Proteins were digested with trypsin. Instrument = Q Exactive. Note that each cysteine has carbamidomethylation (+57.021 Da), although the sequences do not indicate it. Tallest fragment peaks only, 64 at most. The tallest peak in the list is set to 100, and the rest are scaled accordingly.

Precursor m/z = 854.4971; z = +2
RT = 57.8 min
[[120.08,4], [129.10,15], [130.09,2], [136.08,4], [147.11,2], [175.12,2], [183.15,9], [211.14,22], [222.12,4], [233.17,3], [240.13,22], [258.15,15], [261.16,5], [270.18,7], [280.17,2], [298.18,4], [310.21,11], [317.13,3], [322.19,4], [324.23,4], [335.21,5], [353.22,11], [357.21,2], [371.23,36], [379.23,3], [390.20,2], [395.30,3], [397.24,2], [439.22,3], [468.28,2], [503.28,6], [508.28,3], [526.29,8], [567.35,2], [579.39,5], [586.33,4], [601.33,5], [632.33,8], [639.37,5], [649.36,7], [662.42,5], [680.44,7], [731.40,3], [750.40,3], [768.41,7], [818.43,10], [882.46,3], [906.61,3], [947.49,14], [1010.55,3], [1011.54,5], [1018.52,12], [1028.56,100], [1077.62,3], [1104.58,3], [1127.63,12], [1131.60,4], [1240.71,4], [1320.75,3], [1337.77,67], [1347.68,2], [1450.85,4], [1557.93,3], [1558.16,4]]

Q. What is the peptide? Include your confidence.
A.
#1 EKLPLVPLSVELENK (near certain, 99%)

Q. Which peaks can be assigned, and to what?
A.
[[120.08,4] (none), [129.10,15] (y1-H2O), [130.09,2] (y1-NH3), [136.08,4] (none), [147.11,2] (y1), [175.12,2] (none), [183.15,9] (internal LP-CO), [211.14,22] (internal LP), [222.12,4] (none), [233.17,3] (none), [240.13,22] (b2-H2O), [258.15,15] (b2), [261.16,5] (y2), [270.18,7] (none), [280.17,2] (internal PLS-H2O), [298.18,4] (internal PLS), [310.21,11] (internal PLV), [317.13,3] (none), [322.19,4] (none), [324.23,4] (internal LPL), [335.21,5] (none), [353.22,11] (b3-H2O), [357.21,2] (none), [371.23,36] (b3), [379.23,3] (none), [390.20,2] (y3), [395.30,3] (none), [397.24,2] (internal VPLS), [439.22,3] (none), [468.28,2] (b4), [503.28,6] (y4), [508.28,3] (none), [526.29,8] (internal PLSVE), [567.35,2] (none), [579.39,5] (none), [586.33,4] (none), [601.33,5] (none), [632.33,8] (y5), [639.37,5] (internal PLSVEL), [649.36,7] (none), [662.42,5] (b6-H2O), [680.44,7] (b6), [731.40,3] (y6), [750.40,3] (none), [768.41,7] (none), [818.43,10] (y7), [882.46,3] (none), [906.61,3] (none), [947.49,14] (none), [1010.55,3] (y9-H2O), [1011.54,5] (y9-NH3), [1018.52,12] (none), [1028.56,100] (y9), [1077.62,3] (none), [1104.58,3] (none), [1127.63,12] (y10), [1131.60,4] (none), [1240.71,4] (y11), [1320.75,3] (y12-NH3), [1337.77,67] (y12), [1347.68,2] (none), [1450.85,4] (y13), [1557.93,3] (none), [1558.16,4] (none)]
Probable co-eluting peptide: LFQGMIAPNSPIYEK (2+, m/z 854.44): 439.22 y3; 649.36 y5; 947.49 y8; 1018.52 y9; 1131.60 y10